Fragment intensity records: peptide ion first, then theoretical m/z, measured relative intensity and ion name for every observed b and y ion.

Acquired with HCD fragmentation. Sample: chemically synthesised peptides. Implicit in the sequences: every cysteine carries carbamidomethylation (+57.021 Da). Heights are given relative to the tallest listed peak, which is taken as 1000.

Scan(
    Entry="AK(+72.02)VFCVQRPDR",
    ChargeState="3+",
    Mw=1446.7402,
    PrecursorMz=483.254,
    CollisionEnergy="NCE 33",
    ms2=[(175.119, 1000, "y1"), (272.160, 963, "b2"), (290.146, 21, "y2"), (336.183, 32, "y5 2+"), (371.229, 114, "b3"), (385.717, 156, "y6 2+"), (387.199, 352, "y3"), (543.300, 144, "y4"), (671.358, 30, "y5"), (770.427, 45, "y6"), (777.396, 38, "b6"), (1077.526, 137, "y8")]
)

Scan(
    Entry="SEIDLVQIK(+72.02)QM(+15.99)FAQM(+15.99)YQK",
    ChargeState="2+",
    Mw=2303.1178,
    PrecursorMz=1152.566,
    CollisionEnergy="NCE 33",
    ms2=[(147.113, 156, "y1"), (217.082, 884, "b2"), (275.171, 121, "y2"), (330.166, 334, "b3"), (438.235, 214, "y3"), (445.193, 1000, "b4"), (558.277, 529, "b5"), (585.270, 362, "y4"), (657.345, 267, "b6"), (713.329, 201, "y5"), (784.366, 253, "y6"), (785.404, 155, "b7"), (898.488, 53, "b8"), (931.434, 213, "y7"), (1015.484, 116, "b16 2+"), (1078.470, 142, "y8"), (1098.604, 55, "b9"), (1206.528, 151, "y9"), (1406.644, 227, "y10"), (1520.766, 98, "b12"), (1647.787, 95, "y12")]
)

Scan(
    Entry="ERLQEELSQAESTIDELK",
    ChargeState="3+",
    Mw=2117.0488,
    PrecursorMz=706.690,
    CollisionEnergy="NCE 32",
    ms2=[(147.113, 817, "y1"), (260.197, 346, "y2"), (389.239, 217, "y3"), (393.193, 439, "b6 2+"), (504.266, 391, "y4"), (527.294, 286, "b4"), (617.350, 301, "y5"), (656.336, 456, "b5"), (718.398, 260, "y6"), (751.360, 572, "b13 2+"), (785.379, 1000, "b6"), (796.388, 271, "y14 2+"), (805.430, 663, "y7"), (860.418, 159, "y15 2+"), (898.463, 525, "b7"), (934.473, 585, "y8"), (985.495, 278, "b8"), (1005.510, 601, "y9"), (1113.553, 180, "b9"), (1133.568, 46, "y10"), (1220.600, 170, "y11")]
)

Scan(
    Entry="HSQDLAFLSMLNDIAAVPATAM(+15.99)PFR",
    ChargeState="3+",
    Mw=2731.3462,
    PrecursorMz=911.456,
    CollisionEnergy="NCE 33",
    ms2=[(175.119, 34, "y1"), (225.098, 26, "b2"), (322.187, 9, "y2"), (400.190, 31, "b7 2+"), (419.240, 82, "y3"), (453.729, 170, "y8 2+"), (456.732, 42, "b8 2+"), (468.184, 47, "b4"), (500.248, 83, "b9 2+"), (565.769, 36, "b10 2+"), (566.276, 21, "y4"), (581.268, 97, "b5"), (622.311, 41, "b11 2+"), (637.313, 36, "y5"), (652.305, 261, "b6"), (736.846, 174, "b13 2+"), (738.360, 52, "y6"), (793.388, 23, "b14 2+"), (799.373, 335, "b7"), (809.397, 80, "y7"), (906.450, 1000, "y8"), (912.457, 330, "b8"), (999.489, 229, "b9"), (1005.519, 133, "y9"), (1076.550, 164, "y20 2+"), (1076.556, 164, "y10"), (1130.530, 199, "b10"), (1147.593, 194, "y11"), (1243.614, 117, "b11"), (1260.677, 29, "y12"), (1357.657, 40, "b12"), (1375.704, 24, "y13"), (1472.684, 229, "b13"), (1489.747, 16, "y14"), (1585.768, 13, "b14"), (1656.805, 17, "b15"), (1727.842, 27, "b16"), (1826.911, 22, "b17")]
)

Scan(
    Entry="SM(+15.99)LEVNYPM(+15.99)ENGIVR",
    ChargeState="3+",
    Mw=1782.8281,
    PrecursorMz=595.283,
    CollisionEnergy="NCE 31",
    ms2=[(175.119, 535, "y1"), (222.650, 33, "y4 2+"), (235.075, 536, "b2"), (274.187, 98, "y2"), (348.159, 164, "b3"), (387.271, 5, "y3"), (444.293, 320, "y4"), (466.237, 1000, "y8 2+"), (477.201, 302, "b4"), (547.769, 163, "y9 2+"), (558.336, 308, "y5"), (576.270, 246, "b5"), (654.324, 42, "y11 2+"), (687.378, 784, "y6"), (690.313, 108, "b6"), (834.414, 185, "y7"), (853.376, 172, "b7"), (931.467, 719, "y8"), (1094.530, 69, "y9")]
)